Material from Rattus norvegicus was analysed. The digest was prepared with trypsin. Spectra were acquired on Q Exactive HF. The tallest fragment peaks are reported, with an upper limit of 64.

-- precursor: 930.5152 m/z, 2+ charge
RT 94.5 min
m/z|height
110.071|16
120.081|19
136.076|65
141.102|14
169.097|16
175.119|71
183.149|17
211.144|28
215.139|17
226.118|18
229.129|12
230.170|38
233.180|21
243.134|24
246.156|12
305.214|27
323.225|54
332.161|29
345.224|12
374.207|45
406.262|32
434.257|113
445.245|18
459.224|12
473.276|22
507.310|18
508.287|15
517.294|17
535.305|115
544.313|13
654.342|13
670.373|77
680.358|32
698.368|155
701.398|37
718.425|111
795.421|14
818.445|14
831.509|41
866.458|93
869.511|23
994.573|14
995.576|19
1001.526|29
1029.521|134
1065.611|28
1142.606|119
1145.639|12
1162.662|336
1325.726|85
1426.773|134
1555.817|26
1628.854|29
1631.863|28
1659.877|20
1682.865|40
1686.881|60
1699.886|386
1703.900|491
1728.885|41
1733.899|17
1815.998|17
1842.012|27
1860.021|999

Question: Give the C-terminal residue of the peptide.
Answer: R = arginine.

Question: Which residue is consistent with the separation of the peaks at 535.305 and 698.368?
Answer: They sit 163.063 apart, and that matches tyrosine (Y) (residue mass 163.063).

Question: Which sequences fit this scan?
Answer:
* (tmtpro)-ETYPAYLPLYVAR [very high]

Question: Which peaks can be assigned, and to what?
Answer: 1860.021 parent, 1162.662 y10, 698.368 b3, 1426.773 y12, 1029.521 b6, 1142.606 b7, 535.305 b2, 434.257 b1, 718.425 y6, 866.458 b5, 1325.726 y11, 670.373 a3, 175.119 y1, 136.076 imm(Y), 374.207 int. YLP, 831.509 y7, 701.398 y6-NH3, 406.262 a1, 680.358 b3-H2O, 1001.526 a6, 332.161 int. YPA, 211.144 int. LP, 1065.611 y9, 305.214 cleaved tag, 473.276 int. PLYV, 445.245 int. PAYL, 507.310 a2, 183.149 int. LP-CO, 517.294 b2-H2O, 169.097 int. PA, 508.287 y4, 795.421 b4, 994.573 y8, 141.102 int. PA-CO, 544.313 int. PLYVA, 246.156 y2, 1145.639 y10-NH3, 229.129 y2-NH3, 345.224 y3